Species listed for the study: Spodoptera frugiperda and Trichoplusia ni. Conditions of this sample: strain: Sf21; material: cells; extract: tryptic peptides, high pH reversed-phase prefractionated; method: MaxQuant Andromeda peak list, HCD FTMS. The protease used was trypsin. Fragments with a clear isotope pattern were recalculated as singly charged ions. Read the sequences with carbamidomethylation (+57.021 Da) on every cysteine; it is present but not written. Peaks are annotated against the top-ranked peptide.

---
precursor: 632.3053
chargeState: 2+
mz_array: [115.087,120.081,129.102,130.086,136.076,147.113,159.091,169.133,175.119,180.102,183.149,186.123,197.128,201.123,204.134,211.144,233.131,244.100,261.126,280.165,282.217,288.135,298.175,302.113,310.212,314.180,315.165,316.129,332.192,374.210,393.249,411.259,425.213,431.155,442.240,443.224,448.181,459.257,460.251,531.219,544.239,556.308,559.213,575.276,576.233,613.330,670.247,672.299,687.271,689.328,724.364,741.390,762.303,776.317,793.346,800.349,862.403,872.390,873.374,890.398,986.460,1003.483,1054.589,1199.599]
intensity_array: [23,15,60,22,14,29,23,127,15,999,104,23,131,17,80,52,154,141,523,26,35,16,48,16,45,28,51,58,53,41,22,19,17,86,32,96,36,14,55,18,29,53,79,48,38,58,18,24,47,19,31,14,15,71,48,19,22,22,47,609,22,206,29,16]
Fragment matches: y1 147.113, y2 204.134, y3 332.192, y4 460.251, y5 575.276, y6 793.346, y7 890.398, y8 1003.483, b2 261.126, b3 374.210, b5 689.328, y1-H2O 129.102, y1-NH3 130.086, y2-H2O 186.123, y3-H2O 314.180, y3-NH3 315.165, y4-H2O 442.240, y4-NH3 443.224, y6-NH3 776.317, y7-H2O 872.390, y7-NH3 873.374, y8-NH3 986.460, b2-CH4SO 197.128, b3-CH4SO 310.212, a2 233.131, internal-LP-CO 183.149, internal-LP 211.144, internal-PW(diox)-CO 288.135, internal-PW(diox) 316.129, internal-PW(diox)D 431.155, internal-LPW(diox)D 544.239, internal-PW(diox)DQ 559.213, internal-PW(diox)DQQ 687.271, immonium W 159.091
Candidate sequences:
1) IM(ox)LPW(diox)DQQGK - high
Chemical formula: C55H86N14O18S | Calculated monoisotopic mass: 1262.5965 Da | Mass error: -0.4 ppm | Explained intensity: 61% | Bond coverage: 8 of 9 | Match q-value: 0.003